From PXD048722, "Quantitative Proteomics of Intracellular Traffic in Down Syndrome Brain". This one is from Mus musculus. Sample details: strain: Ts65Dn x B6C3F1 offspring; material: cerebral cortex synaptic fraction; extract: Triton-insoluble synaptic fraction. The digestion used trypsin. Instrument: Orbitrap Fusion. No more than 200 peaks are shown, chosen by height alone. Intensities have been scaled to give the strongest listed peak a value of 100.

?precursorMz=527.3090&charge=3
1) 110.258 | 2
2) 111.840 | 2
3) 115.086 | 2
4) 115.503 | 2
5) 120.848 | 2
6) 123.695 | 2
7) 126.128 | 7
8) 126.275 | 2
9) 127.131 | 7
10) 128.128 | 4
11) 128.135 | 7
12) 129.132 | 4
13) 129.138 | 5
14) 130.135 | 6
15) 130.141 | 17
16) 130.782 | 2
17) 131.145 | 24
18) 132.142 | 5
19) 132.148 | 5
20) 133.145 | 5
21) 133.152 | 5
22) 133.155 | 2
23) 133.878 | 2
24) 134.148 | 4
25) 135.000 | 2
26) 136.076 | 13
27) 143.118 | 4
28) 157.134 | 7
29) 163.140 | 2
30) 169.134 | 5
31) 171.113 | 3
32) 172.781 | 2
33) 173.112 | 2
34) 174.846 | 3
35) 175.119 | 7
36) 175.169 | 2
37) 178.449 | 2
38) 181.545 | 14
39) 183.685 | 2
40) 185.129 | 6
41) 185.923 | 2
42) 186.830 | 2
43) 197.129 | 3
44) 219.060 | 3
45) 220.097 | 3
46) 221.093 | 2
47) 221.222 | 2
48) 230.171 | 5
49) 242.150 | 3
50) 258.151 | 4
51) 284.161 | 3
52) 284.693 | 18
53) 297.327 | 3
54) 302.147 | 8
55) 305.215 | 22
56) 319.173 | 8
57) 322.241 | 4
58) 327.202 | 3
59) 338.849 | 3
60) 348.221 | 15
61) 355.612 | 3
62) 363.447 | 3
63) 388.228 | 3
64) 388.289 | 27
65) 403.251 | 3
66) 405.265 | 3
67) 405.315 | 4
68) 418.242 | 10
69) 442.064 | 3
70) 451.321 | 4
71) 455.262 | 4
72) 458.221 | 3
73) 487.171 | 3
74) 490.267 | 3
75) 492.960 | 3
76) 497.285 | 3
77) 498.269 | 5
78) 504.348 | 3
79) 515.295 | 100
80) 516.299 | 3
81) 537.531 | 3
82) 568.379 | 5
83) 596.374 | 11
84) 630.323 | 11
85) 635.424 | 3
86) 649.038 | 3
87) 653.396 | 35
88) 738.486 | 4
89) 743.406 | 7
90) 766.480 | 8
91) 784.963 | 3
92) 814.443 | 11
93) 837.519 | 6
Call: K(tmtpro)YGLALDPVSGR [0.95]
Cleavages seen: 9 of 11
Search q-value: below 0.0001
Source protein: Protein bassoon (Bsn, O88737)
Residues: 1698-1709
Protein's organism: Mus musculus
Measured neutral mass: 1578.905 Da
Residues the ladder does not order: K1-Y2, S10-G11
Assigned peaks: 515.295 -> y5; 653.396 -> b3; 131.145 -> reporter; 305.215 -> tag ion; 130.141 -> reporter; 136.076 -> immonium Y; 630.323 -> y6; 814.443 -> y8; 596.374 -> b2; 418.242 -> y4; 766.480 -> b4; 319.173 -> y3; 302.147 -> y3-17; 157.134 -> int LA-28; 126.128 -> reporter; 128.135 -> reporter; 743.406 -> y7; 175.119 -> y1; 127.131 -> reporter; 837.519 -> b5; 130.135 -> reporter; 185.129 -> int LA; 133.145 -> reporter; 169.134 -> int PV-28; 132.142 -> reporter; 498.269 -> y5-17; 133.152 -> reporter; 129.138 -> reporter; 568.379 -> a2; 132.148 -> reporter; 134.148 -> reporter; 128.128 -> reporter; 143.118 -> int GL-28; 129.132 -> reporter; 738.486 -> a4; 258.151 -> y5(2+); 405.315 -> a1; 455.262 -> y9-18(2+); 497.285 -> y5-18; 516.299 -> y5 iso1; 197.129 -> int PV; 171.113 -> int GL; 242.150 -> int GLA; 284.161 -> int PVS; 327.202 -> b3(2+); 221.093 -> int YG; 133.155 -> reporter